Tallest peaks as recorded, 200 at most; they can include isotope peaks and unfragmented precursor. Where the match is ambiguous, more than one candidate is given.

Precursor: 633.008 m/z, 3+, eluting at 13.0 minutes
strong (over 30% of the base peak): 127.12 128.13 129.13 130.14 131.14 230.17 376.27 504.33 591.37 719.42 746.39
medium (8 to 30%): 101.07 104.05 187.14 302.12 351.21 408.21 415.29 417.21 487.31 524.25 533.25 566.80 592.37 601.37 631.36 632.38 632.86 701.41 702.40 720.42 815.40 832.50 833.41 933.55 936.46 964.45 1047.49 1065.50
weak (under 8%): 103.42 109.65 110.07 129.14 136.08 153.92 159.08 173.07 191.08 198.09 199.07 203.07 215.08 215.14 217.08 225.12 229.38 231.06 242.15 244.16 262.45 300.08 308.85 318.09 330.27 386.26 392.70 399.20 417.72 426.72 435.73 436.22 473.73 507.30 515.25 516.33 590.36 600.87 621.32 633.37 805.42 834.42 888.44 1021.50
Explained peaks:
- 376.27: y1 +K(+229.16)
- 504.33: y2 +Q
- 591.37: y3 +S
- 719.42: y4 +Q
- 832.50: y5 +L
- 933.55: y6 +T
- 415.29: b2 +K(+229.16)G
- 516.33: b3 +T
- 631.36: b4 +D
- 746.39: b5 +D
- 833.41: b6 +S
- 417.21: b6^2+
- 964.45: b7 +M
- 1065.50: b8 +T
- 533.25: b8^2+
- 487.31: y2-17
- 244.16: y2-17^2+
- 701.41: y4-18
- 702.40: y4-17
- 351.21: y4-18^2+
- 815.40: b6-18
- 408.21: b6-18^2+
- 473.73: b7-18^2+
- 1047.49: b8-18
- 524.25: b8-18^2+
- 330.27: a1
- 805.42: a6
- 936.46: a7
- 159.08: internal GT
- 187.14: internal TL-28
- 199.07: internal TD-18
- 203.07: internal DS
- 215.14: internal TL
- 217.08: internal TD
- 231.06: internal DD
- 242.15: internal LQ
- 300.08: internal DDS-18
- 318.09: internal DDS
- 101.07: imm Q
- 104.05: imm M
- 230.17: tag ion
- 127.12: reporter ion
- 128.13: reporter ion
- 129.13: reporter ion
- 129.14: reporter ion
- 130.14: reporter ion
- 131.14: reporter ion
- 417.72: b6^2+ M+1
- 592.37: y3 M+1
- 720.42: y4 M+1
Top hit: K(+229.16)GTDDSMTLQSQK(+229.16), 98%
Molecular formula: C73[13C]8H139N19[15N]2O28S; Calculated monoisotopic mass: 1896.0028 Da; Source protein: Histone deacetylase complex subunit SAP18 (chSAP18, Q90ZH5); Organism: Gallus gallus; Observed mass: 1896.002 Da; Order not fixed by the main ion series: K1-G2

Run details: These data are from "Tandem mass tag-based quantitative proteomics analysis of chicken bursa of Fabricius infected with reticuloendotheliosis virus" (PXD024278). The sample material stems from Gallus gallus. The sample: strain: specific-pathogen-free chicken; material: bursa of Fabricius; fraction: 8. Peptides were generated by digestion with trypsin. Fragmentation: HCD; instrument: Q Exactive Plus.